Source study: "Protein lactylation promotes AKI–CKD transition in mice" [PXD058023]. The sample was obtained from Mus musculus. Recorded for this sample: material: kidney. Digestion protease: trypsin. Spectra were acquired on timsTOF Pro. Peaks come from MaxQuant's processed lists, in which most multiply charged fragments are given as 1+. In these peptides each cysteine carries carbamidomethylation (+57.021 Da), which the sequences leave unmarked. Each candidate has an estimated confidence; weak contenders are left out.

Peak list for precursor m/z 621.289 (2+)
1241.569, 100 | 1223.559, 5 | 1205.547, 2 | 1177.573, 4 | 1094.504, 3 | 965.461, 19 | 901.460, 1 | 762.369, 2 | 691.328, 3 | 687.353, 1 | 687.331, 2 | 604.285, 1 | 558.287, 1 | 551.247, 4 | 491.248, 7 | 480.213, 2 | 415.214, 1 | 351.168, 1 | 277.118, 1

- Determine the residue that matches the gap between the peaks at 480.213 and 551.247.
  The step is 71.034; alanine (A) has residue mass 71.037 and matches it.

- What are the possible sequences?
  FEK(hib)EAAEM(ox)GK
Est. probability: 0.90
Lower-ranked matches: none close

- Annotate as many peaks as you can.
  351.168 y3 | 480.213 y4 | 551.247 y5 | 965.461 y8 | 1094.504 y9 | 277.118 b2 | 491.248 b3 | 691.328 b5 | 762.369 b6 | 558.287 y6-CH4SO | 604.285 y6-H2O | 687.331 y7-CH4SO | 901.460 y8-CH4SO | 1241.569 parent | 415.214 K(hib)EA internal

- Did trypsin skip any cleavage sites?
  None were missed.